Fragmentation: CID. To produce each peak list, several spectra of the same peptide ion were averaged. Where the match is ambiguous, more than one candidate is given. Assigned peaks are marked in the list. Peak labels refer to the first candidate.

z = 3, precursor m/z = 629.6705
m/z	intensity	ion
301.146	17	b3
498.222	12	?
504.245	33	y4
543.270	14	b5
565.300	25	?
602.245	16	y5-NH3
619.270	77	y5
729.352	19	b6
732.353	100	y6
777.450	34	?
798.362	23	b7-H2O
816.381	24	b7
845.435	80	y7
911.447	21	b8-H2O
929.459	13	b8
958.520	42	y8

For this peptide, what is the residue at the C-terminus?
Arginine, i.e. R.

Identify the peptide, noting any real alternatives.
NSVLEWSILLIDQSNR, confident, 99%

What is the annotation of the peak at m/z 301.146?
Peak at m/z 301.146, assigned b3: the first 3 residues (NSV), charge 1+.

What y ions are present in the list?
y4, y5, y6, y7 and y8.